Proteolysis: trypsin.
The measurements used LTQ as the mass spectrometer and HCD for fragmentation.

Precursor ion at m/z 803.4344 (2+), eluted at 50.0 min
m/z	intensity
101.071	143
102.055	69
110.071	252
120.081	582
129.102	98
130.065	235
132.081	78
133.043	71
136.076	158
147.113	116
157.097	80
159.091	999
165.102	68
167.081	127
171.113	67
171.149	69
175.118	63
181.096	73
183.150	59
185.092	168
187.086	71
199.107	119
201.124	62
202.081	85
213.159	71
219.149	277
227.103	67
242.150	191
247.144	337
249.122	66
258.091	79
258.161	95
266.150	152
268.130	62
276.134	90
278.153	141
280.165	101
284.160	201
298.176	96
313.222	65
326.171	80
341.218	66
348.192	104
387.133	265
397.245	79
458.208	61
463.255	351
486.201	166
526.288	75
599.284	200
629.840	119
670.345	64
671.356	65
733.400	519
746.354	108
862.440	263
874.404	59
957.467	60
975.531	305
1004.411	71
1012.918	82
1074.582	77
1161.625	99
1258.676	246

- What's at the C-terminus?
  R, arginine.

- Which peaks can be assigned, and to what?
  - 102.06: E immonium
- 120.08: F immonium
- 175.12: y1
- 219.15: a2
- 247.14: b2
- 266.15: internal PSV-H2O
- 284.16: internal PSV
- 348.19: b3
- 397.25: internal PSVI
- 526.29: internal PSVIE
- 629.84: y12++
- 671.36: y13-H2O++
- 733.40: y7
- 862.44: y8
- 975.53: y9
- 1161.63: y11
- 1258.68: y12

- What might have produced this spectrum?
  VFTPSVIEPSFGIGR, 99%

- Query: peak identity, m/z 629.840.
  The ion observed at m/z 629.840 is y12++. It represents the last 12 residues (PSVIEPSFGIGR), charge 2+.

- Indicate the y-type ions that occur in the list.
  y1, y7, y8, y9, y11 and y12.